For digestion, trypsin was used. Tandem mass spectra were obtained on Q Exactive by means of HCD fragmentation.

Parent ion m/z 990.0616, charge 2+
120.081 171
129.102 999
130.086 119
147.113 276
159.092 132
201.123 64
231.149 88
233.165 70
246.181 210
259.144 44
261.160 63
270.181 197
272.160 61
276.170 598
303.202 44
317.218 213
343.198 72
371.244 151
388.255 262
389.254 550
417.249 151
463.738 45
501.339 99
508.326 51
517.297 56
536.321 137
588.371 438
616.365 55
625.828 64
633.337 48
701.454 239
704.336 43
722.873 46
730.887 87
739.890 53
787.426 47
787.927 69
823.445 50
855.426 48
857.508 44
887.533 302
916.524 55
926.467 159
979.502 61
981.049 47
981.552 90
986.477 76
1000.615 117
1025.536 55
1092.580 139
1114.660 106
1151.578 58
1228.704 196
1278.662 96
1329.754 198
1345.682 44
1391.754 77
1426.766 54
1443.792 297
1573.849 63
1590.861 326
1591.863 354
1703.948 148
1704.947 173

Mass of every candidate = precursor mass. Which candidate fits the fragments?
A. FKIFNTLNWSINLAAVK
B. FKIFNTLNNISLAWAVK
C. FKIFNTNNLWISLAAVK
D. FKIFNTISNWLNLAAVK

C

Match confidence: 0.99
Peak annotations: Imm-F at 120.081; y1-H2O at 129.102; y1-NH3 at 130.086; y1 at 147.113; Imm-W at 159.092; internal IS at 201.123; internal IF-CO at 233.165; y2 at 246.181; b2-NH3 at 259.144; internal IF at 261.160; internal SLA at 272.160; b2 at 276.170; y3 at 317.218; internal SLAA at 343.198; b3-H2O at 371.244; y4 at 388.255; b3 at 389.254; y5 at 501.339; a4 at 508.326; b4 at 536.321; y6 at 588.371; b5-NH3 at 633.337; y7 at 701.454; b12-H2O 2+ at 730.887; b12 2+ at 739.890; b13-H2O 2+ at 787.426; b13-NH3 2+ at 787.927; b14-NH3 2+ at 823.445; y8 at 887.533; y16 2+ at 916.524; b8 at 979.502; precursor-H2O 2+ at 981.049; precursor-NH3 2+ at 981.552; y9 at 1000.615; b9 at 1092.580; y10 at 1114.660; y11 at 1228.704; b10 at 1278.662; y12 at 1329.754; b11 at 1391.754; y13-NH3 at 1426.766; y13 at 1443.792; b13-H2O at 1573.849; y14 at 1590.861; b13 at 1591.863; y15 at 1703.948; y15 isotope at 1704.947